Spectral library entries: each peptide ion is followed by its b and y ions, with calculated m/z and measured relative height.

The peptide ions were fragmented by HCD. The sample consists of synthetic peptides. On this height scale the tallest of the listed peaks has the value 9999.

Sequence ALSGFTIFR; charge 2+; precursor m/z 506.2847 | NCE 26
mz 175.119 RelativeIntensity 200 assignment y1
mz 185.128 RelativeIntensity 2500 assignment b2
mz 272.160 RelativeIntensity 500 assignment b3
mz 322.187 RelativeIntensity 400 assignment y2
mz 342.197 RelativeIntensity 200 assignment y5^2
mz 414.224 RelativeIntensity 300 assignment y7^2
mz 435.271 RelativeIntensity 400 assignment y3
mz 470.766 RelativeIntensity 200 assignment y8^2
mz 476.250 RelativeIntensity 200 assignment b5
mz 536.319 RelativeIntensity 1700 assignment y4
mz 683.388 RelativeIntensity 800 assignment y5
mz 740.409 RelativeIntensity 1899 assignment y6
mz 827.441 RelativeIntensity 9999 assignment y7
mz 940.525 RelativeIntensity 100 assignment y8

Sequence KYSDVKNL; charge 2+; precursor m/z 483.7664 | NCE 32
mz 132.102 RelativeIntensity 4212 assignment y1
mz 246.145 RelativeIntensity 7371 assignment y2
mz 292.166 RelativeIntensity 3158 assignment b2
mz 374.240 RelativeIntensity 7371 assignment y3
mz 418.219 RelativeIntensity 3158 assignment b7^2
mz 473.308 RelativeIntensity 3685 assignment y4
mz 494.225 RelativeIntensity 5790 assignment b4
mz 593.293 RelativeIntensity 9478 assignment b5
mz 675.367 RelativeIntensity 8425 assignment y6
mz 721.388 RelativeIntensity 9999 assignment b6
mz 838.430 RelativeIntensity 4739 assignment y7

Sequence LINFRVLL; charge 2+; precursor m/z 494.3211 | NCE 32
mz 132.102 RelativeIntensity 300 assignment y1
mz 227.175 RelativeIntensity 800 assignment b2
mz 245.186 RelativeIntensity 200 assignment y2
mz 322.698 RelativeIntensity 200 assignment b5^2
mz 341.218 RelativeIntensity 200 assignment b3
mz 500.355 RelativeIntensity 300 assignment y4
mz 644.388 RelativeIntensity 400 assignment b5
mz 647.424 RelativeIntensity 1200 assignment y5
mz 743.456 RelativeIntensity 700 assignment b6
mz 761.467 RelativeIntensity 9999 assignment y6
mz 856.540 RelativeIntensity 300 assignment b7
mz 874.551 RelativeIntensity 1400 assignment y7